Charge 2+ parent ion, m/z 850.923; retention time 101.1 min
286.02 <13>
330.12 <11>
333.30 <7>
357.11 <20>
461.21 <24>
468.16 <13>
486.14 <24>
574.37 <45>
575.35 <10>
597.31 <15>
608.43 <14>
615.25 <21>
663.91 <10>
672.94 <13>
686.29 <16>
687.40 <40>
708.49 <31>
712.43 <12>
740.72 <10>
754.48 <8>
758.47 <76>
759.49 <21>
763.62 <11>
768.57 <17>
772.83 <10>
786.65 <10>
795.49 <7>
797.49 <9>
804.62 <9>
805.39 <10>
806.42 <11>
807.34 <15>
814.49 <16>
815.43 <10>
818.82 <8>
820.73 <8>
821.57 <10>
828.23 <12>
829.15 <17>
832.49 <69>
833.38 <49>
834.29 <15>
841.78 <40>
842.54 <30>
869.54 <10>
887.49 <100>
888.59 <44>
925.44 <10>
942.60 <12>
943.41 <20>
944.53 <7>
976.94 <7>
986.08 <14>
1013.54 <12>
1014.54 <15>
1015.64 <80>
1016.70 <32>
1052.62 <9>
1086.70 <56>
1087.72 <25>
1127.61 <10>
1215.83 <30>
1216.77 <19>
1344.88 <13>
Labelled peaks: 333.30 (y3); 461.21 (y4); 574.37 (y5); 687.40 (y6); 758.47 (y7); 887.49 (y8); 1015.64 (y9); 1086.70 (y10); 1215.83 (y11); 608.43 (y11^2+); 672.94 (y12^2+); 708.49 (y13^2+); 772.83 (y14^2+); 286.02 (b2); 357.11 (b3); 486.14 (b4); 615.25 (b5); 686.29 (b6); 814.49 (b7); 943.41 (b8); 1014.54 (b9); 1127.61 (b10); 869.54 (y8-18); 468.16 (b4-18); 597.31 (b5-18); 925.44 (b8-18); 841.78 (parent-18^2+); 575.35 (y5 iso1); 759.49 (y7 iso1); 815.43 (b7 iso1); 888.59 (y8 iso1); 944.53 (b8 iso1); 1016.70 (y9 iso1); 1087.72 (y10 iso1); 1216.77 (y11 iso1)
Candidate peptides:
1) (fo)-QEAEEAKEALLQASR	highly likely, 90%
Elemental formula: C70H117N21O28; Monoisotopic mass: 1699.8377 Da; Matched intensity: 68%; Residues whose order the peaks leave open: A13-R15

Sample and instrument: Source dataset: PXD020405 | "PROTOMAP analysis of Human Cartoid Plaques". The biological material was derived from Homo sapiens. Sample conditions: material: carotid atherosclerotic plaque tissue; clinical group: carotid atherosclerosis; method: SDS-PAGE in-gel tryptic digest, label-free LC-MS/MS; fraction: gel band 7. Peptides were generated by digestion with trypsin. The experiment used CID for fragmentation. Expect fragment mass errors of up to 0.5 m/z.